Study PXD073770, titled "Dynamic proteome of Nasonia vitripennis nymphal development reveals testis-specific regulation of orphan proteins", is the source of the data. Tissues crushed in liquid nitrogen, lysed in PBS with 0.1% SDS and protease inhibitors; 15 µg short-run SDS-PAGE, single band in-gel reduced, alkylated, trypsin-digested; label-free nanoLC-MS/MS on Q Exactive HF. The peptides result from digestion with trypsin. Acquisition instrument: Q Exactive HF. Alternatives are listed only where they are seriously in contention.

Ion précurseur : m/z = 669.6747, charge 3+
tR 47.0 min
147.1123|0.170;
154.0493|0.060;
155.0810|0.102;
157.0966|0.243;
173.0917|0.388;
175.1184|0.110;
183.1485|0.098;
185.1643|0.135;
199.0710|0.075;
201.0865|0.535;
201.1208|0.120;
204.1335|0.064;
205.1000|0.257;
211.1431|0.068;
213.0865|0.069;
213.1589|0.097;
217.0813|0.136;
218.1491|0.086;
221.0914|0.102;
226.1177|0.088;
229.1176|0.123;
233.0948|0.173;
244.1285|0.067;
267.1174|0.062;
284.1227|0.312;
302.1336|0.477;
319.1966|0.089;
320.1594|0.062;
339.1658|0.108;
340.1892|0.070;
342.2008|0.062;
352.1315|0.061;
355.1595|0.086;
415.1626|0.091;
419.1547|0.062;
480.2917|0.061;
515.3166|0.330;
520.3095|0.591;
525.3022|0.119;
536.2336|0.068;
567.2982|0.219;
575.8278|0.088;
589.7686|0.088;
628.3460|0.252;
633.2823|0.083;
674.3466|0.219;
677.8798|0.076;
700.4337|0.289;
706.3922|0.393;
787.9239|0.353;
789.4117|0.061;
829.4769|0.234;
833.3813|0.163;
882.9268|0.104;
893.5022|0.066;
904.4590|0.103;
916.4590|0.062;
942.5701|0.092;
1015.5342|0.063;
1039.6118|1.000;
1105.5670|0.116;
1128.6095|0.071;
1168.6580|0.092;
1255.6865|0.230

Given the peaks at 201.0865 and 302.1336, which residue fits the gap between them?
Observed 101.0471, residue mass 101.0477, matched to threonine (T).

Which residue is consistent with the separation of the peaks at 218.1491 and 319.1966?
Gap 101.0475: threonine (T), residue mass 101.0477.

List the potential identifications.
1. AETMYGVSEPLEGKPVTAK (almost certain)

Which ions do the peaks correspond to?
1039.6118: y10; 520.3095: y10(2+); 201.0865: b2; 302.1336: b3; 706.3922: y14(2+); 173.0917: a2; 787.9239: y15(2+); 515.3166: y5; 284.1227: b3-18; 700.4337: y7; 205.1000: internal TM-28; 628.3460: y12(2+); 157.0966: internal GV; 829.4769: y8; 1255.6865: y12; 233.0948: internal TM; 147.1123: y1; 217.0813: internal SE; 201.1208: y2-17; 525.3022: internal PLEGK; 221.0914: internal YG; 183.1485: internal PL-28; 1168.6580: y11; 415.1626: b4-18; 319.1966: y3; 575.8278: y11-18(2+); 226.1177: internal GVS-18; 218.1491: y2; 677.8798: y13(2+); 199.0710: internal SE-18; 211.1431: internal PL; 244.1285: internal GVS; 320.1594: internal YGV; 352.1315: internal MYG

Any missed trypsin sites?
Missed sites: 0.